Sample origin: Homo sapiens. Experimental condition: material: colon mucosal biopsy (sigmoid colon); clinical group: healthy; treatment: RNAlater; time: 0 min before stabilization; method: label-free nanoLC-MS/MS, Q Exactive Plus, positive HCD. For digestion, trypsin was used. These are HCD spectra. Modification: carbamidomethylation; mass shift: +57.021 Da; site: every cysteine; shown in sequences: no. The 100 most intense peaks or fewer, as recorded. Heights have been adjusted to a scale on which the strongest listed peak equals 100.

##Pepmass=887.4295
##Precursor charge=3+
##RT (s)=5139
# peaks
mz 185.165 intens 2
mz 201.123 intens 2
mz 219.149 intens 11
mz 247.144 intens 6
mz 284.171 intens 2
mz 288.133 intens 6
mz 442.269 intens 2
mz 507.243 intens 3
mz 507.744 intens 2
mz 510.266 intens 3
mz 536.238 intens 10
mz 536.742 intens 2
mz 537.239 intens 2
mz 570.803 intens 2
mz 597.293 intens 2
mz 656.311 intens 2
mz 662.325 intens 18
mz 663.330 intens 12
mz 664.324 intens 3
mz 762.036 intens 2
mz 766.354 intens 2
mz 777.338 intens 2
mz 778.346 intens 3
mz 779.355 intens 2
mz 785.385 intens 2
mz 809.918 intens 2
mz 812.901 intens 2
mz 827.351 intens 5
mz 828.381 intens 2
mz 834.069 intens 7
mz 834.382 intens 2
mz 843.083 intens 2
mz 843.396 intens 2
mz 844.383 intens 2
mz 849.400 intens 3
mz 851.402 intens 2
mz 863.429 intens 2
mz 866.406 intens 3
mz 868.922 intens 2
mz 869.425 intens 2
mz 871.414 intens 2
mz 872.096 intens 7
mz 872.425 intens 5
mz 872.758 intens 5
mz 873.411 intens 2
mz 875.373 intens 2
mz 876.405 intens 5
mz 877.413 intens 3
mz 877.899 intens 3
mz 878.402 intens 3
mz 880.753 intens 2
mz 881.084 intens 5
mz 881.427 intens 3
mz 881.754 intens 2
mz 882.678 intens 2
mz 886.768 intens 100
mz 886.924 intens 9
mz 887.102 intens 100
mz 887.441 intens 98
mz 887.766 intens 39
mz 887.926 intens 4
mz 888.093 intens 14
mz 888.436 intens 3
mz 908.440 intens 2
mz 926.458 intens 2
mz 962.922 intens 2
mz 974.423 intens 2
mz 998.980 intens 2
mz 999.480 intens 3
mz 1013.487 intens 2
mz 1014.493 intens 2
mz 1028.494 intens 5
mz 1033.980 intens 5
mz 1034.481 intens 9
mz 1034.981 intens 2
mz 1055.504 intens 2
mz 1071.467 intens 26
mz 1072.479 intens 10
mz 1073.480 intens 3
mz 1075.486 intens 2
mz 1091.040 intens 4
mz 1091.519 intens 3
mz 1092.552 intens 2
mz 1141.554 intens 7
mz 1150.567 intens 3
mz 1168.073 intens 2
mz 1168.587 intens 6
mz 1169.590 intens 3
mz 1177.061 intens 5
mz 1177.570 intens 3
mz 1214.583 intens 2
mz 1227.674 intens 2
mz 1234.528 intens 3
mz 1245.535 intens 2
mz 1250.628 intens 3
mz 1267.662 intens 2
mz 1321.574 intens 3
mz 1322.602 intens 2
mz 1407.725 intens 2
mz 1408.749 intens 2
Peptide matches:
#1 FVLSGNLHGGSVVASYPFDDSPEHK at M+1 | highly likely
Mods: none | Calculated mass: 2658.2714 Da | Matched intensity: 16% | Cleavages seen: 11 of 24 | Taxon: Homo sapiens | Precursor neutral mass: 2659.267 Da (M+1 peak)
Explained peaks:
284.171: y2
510.266: y4
597.293: y5
827.351: y7
974.423: y8
1071.467: y9
536.238: y9^2+
1234.528: y10
1321.574: y11
247.144: b2
1168.587: b12
1267.662: b13
1250.628: b13-NH3
1407.725: b15-H2O
908.440: b18-NH3^2+
219.149: a2
881.084: precursor-H2O^3+
536.742: y9^2+ isotope
537.239: y9^2+ 2nd isotope
1072.479: y9 isotope
1073.480: y9 2nd isotope
1169.590: b12 isotope